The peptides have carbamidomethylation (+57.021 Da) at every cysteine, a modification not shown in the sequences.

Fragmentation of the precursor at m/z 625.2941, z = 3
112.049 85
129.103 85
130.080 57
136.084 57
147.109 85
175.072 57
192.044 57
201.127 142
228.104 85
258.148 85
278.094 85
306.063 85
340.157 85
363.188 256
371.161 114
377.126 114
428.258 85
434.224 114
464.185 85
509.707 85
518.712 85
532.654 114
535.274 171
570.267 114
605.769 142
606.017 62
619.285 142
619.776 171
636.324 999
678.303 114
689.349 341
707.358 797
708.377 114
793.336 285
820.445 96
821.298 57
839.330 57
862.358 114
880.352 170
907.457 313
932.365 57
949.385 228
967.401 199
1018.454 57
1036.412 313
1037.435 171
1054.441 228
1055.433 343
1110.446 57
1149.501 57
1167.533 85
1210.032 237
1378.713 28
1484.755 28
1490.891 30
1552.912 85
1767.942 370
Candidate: KPSYDSDSSSLATTASEK - confident
Elemental formula: C77H124N20O34
Mass error: +0.8 ppm
Matched intensity: 67%
Backbone bonds with an ion: 11 of 17
Precursor neutral mass: 1872.860 Da
Annotation: 147.109 [y1]; 363.188 [y3]; 434.224 [y4]; 535.274 [y5]; 636.324 [y6]; 707.358 [y7]; 820.445 [y8]; 907.457 [y9]; 678.303 [b6]; 793.336 [b7]; 880.352 [b8]; 967.401 [b9]; 1054.441 [b10]; 1167.533 [b11]; 619.776 [b12^2]; 129.103 [y1-H2O]; 258.148 [y2-H2O]; 689.349 [y7-H2O]; 862.358 [b8-H2O]; 949.385 [b9-H2O]; 1036.412 [b10-H2O]; 1037.435 [b10-NH3]; 518.712 [b10-H2O^2]; 1149.501 [b11-H2O]; 619.285 [precursor-H2O^3]; 175.072 [int. SS]; 201.127 [int. SL]; 377.126 [int. SDSS]

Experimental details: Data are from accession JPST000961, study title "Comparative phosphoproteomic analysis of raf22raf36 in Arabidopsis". Sample species: Arabidopsis thaliana. Proteins were cut into peptides with trypsin. Instrument of acquisition: TripleTOF 5600.